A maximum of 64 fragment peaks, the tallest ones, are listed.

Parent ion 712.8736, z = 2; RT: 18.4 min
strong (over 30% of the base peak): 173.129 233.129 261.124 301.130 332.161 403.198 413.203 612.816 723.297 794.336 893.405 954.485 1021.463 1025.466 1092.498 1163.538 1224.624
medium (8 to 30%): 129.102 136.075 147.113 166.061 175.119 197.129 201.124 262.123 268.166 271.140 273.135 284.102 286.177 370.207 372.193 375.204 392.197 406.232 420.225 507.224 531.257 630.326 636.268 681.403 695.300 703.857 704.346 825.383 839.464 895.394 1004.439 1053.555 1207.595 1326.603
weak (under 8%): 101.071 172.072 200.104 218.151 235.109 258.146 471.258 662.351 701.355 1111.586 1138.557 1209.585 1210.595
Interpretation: TVGNVDSAFKSATK (99%)
Precursor mass error: +1.4 ppm
Intensity explained: 25%
Source protein: Aldehyde dehydrogenase (Pyrroloquinoline-quinone) (Celly_1798, F0RBY7)
Neutral mass: 1423.733 Da
Matched peaks:
129.102 → y1-H2O
147.113 → y1
173.129 → a2
201.124 → b2
258.146 → b3
271.140 → internal VGN
370.207 → internal VGNV
372.193 → b4
406.232 → y4
471.258 → b5
612.816 → y12(2+)
662.351 → y13(2+)
681.403 → y6
839.464 → y8
954.485 → y9
1053.555 → y10
1207.595 → y12-NH3
1224.624 → y12

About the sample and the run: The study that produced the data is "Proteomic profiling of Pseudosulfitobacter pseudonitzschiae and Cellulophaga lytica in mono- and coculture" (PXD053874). Species listed for the study: Cellulophaga lytica and Pseudosulfitobacter pseudonitzschiae. The digest was prepared with trypsin. How were the spectra acquired? On Orbitrap Exploris 480, using HCD.